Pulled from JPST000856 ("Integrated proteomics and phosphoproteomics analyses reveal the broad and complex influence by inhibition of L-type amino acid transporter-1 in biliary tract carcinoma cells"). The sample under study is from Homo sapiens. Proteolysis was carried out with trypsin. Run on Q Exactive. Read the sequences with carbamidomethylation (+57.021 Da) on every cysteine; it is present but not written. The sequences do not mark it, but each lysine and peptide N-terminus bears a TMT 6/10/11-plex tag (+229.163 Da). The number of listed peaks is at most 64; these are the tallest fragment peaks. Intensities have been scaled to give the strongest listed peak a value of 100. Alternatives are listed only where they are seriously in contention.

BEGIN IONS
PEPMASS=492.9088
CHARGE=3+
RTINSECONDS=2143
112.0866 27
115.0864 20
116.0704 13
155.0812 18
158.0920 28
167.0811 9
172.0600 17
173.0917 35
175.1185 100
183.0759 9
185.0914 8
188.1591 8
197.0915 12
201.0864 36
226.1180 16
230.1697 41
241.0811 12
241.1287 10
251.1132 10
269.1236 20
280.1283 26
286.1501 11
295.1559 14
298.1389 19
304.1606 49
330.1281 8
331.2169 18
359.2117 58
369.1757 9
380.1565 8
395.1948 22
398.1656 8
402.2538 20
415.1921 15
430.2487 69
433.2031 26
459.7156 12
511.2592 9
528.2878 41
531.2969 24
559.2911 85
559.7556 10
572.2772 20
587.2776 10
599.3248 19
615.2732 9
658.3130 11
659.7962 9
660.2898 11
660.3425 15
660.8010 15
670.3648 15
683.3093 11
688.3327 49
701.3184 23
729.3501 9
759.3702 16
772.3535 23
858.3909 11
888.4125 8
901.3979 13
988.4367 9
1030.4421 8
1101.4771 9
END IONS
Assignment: EAEEAEREER 0.99
PTMs: only the fixed ones | Chemical formula: C56[13C]4H98N17[15N]O25 | Error: -0.6 ppm | Explained intensity: 68% | Protein: DDRGK domain-containing protein 1 (DDRGK1, Q96HY6) | Position in protein: 136-145 | Taxon: Homo sapiens | Neutral mass: 1475.705 Da
Labelled peaks: imm. R-NH3 (112.09) | y1-NH3+ (158.09) | int(AE-CO) (173.09) | y1+ (175.12) | int(AE-H2O) (183.08) | int(AE) (201.09) | whole tag (230.17) | y2-H2O+ (286.15) | y4++ (295.16) | y2+ (304.16) | int(AEE) (330.13) | a1+ (331.22) | b1+ (359.21) | y6++ (395.19) | a2+ (402.25) | y3-H2O+ (415.19) | b2+ (430.25) | y3+ (433.20) | y7++ (459.72) | a3+ (531.30) | b3+ (559.29) | y9++ (559.76) | y4-NH3+ (572.28) | b8++ (587.28) | a4+ (660.34) | b4+ (688.33) | y5-NH3+ (701.32) | b5+ (759.37) | y6-NH3+ (772.35) | b6+ (888.41) | y7-NH3+ (901.40) | y8-NH3+ (1030.44) | y9-NH3+ (1101.48)